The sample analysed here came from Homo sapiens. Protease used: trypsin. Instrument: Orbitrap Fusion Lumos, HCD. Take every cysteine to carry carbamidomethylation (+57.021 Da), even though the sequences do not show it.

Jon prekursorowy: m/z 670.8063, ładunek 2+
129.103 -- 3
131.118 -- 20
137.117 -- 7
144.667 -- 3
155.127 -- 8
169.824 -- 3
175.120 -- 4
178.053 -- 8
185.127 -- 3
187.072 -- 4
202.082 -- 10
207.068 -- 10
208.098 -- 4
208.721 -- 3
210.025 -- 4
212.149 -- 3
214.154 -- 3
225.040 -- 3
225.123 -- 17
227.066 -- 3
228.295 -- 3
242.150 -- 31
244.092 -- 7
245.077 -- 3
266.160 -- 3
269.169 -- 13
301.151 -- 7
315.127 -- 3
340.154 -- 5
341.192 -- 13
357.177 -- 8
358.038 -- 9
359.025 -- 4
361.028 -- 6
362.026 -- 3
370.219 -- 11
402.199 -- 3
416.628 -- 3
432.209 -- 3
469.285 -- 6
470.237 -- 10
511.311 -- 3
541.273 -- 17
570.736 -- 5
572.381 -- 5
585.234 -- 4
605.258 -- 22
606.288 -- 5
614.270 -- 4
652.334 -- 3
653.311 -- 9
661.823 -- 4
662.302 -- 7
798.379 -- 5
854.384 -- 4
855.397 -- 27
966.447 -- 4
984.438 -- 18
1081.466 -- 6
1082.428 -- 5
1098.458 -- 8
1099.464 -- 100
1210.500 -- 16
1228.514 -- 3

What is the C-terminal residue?
Residue: lysine (K).

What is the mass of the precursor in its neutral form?
A neutral mass of 1339.598 Da follows from (m/z − 1.00728) × 2.

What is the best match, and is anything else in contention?
LQDEGQEAEGEK(+8.01) (confidence 99%)

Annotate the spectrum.
155.127 -> y(1) | 341.192 -> y(3) | 470.237 -> y(4) | 541.273 -> y(5) | 798.379 -> y(7) | 855.397 -> y(8) | 984.438 -> y(9) | 1099.464 -> y(10) | 614.270 -> y(11)(2+) | 242.150 -> b(2) | 357.177 -> b(3) | 137.117 -> y(1)-H2O | 266.160 -> y(2)-H2O | 1081.466 -> y(10)-H2O | 1082.428 -> y(10)-NH3 | 1210.500 -> y(11)-NH3 | 605.258 -> y(11)-H2O(2+) | 225.123 -> b(2)-NH3 | 340.154 -> b(3)-NH3 | 214.154 -> a(2) | 662.302 -> precursor-NH3(2+) | 187.072 -> int. EG | 227.066 -> int. DE-H2O | 244.092 -> int. QD | 245.077 -> int. DE

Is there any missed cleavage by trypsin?
None present.

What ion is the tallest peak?
The peak at m/z 1099.464 comes from y(10), that is, the last 10 residues (DEGQEAEGEK), charge 1+.